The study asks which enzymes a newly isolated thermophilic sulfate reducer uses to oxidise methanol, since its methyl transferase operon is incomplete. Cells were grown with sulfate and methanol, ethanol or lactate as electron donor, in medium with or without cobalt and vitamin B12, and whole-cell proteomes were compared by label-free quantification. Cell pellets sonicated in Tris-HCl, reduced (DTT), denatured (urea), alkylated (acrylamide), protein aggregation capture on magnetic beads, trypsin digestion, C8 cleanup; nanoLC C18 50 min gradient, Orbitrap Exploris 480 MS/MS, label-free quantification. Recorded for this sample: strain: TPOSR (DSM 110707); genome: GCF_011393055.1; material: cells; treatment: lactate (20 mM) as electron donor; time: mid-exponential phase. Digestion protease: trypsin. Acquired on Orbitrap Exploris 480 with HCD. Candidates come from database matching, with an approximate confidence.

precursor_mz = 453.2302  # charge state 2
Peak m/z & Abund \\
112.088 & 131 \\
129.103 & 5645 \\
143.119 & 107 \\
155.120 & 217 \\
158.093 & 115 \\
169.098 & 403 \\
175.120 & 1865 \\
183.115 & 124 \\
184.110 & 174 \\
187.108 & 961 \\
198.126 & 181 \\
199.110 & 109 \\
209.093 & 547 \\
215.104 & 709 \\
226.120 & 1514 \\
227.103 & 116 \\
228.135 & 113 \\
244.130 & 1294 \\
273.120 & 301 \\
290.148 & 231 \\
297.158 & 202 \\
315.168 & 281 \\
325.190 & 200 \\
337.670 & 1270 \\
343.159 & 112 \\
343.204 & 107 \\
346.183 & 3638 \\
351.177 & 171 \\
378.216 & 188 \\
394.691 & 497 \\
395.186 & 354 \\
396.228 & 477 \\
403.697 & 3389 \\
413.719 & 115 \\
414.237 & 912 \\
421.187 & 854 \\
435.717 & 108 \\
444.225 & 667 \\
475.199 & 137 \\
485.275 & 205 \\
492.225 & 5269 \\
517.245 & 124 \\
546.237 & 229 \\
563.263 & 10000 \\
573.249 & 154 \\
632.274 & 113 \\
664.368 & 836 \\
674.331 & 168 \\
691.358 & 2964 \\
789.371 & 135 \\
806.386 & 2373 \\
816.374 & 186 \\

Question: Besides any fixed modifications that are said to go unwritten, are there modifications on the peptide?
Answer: None to report.

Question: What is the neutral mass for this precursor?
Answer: Neutral mass: 904.446 Da; formula: (m/z − 1.00728) × 2.

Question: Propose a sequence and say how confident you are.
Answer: {"VDKAAMDR": "near certain, 99%"}

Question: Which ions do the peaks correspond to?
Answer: 112.09 imm. R-NH3; 158.09 y(1)-NH3; 175.12 y(1); 187.11 a(2); 199.11 b(4)-NH3²⁺; 215.10 b(2); 244.13 internal DK; 273.12 y(2)-NH3; 290.15 y(2); 315.17 internal DKA; 325.19 b(3)-H2O; 337.67 y(6)-NH3²⁺; 346.18 y(6)²⁺; 394.69 y(7)-H2O²⁺; 395.19 y(7)-NH3²⁺; 396.23 b(4)-H2O; 403.70 y(7)²⁺; 414.24 b(4); 421.19 y(3); 444.23 precursor-H2O²⁺; 475.20 y(4)-NH3; 485.28 b(5); 492.23 y(4); 546.24 y(5)-NH3; 563.26 y(5); 674.33 y(6)-NH3; 691.36 y(6); 806.39 y(7)

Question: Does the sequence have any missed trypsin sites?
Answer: 1 missed: after K3.

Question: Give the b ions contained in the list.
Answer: b2, b4 and b5.

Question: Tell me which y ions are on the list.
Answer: y1, y2, y3, y4, y5, y6 and y7.